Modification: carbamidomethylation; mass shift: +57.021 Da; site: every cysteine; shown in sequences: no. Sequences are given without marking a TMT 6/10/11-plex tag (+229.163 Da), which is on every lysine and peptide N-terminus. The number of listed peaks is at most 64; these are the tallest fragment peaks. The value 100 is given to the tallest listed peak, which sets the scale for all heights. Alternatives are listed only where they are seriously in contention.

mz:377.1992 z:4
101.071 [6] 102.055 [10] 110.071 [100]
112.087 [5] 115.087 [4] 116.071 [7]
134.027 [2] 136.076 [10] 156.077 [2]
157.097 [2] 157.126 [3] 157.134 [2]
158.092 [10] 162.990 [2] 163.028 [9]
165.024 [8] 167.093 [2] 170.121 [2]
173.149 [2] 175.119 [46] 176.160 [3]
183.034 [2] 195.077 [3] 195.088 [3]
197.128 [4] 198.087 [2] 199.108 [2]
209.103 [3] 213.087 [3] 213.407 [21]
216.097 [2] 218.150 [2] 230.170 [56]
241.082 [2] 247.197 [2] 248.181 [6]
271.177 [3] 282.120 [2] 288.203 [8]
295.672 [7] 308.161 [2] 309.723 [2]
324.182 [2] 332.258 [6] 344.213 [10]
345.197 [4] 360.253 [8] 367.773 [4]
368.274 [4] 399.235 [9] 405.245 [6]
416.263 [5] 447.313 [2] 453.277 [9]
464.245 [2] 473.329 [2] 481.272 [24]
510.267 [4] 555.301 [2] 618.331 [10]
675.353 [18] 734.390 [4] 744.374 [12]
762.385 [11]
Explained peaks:
  101.071 imm. Q
  102.055 imm. E
  110.071 imm. H
  112.087 imm. R-NH3
  158.092 y1-NH3
  167.093 internal HG-CO
  175.119 y1
  195.088 internal HG
  198.087 internal GSA-H2O
  216.097 internal GSA
  230.170 intact tag
  271.177 y2-NH3
  282.120 internal HGS
  288.203 y2
  344.213 b1
  399.235 y3-NH3
  416.263 y3
  453.277 a2
  464.245 b2-NH3
  481.272 b2
  618.331 b3
  675.353 b4
  734.390 a5
  744.374 b5-H2O
  762.385 b5
Possible sequences:
1. NHHGSAQEQLR, secure, 99%
Mods: only the fixed ones; Monoisotopic mass: 1504.7698 Da; Mass error: -1.4 ppm; Intensity explained: 69%; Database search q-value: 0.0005; Protein: Filaggrin (FLG, P20930); Species: Homo sapiens; Residues whose order the peaks leave open: A6-E8

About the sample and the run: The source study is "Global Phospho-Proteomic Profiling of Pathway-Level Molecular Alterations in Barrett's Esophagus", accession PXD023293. This sample is of Homo sapiens origin. The sample: material: esophageal biopsy; multiplexed: Barrett's esophagus, paired adjacent normal and non-Barrett's control biopsies. Digested with trypsin. The instrument used was Q Exactive HF-X. Where isotope peaks gave a fragment's charge, it was converted to its singly charged m/z.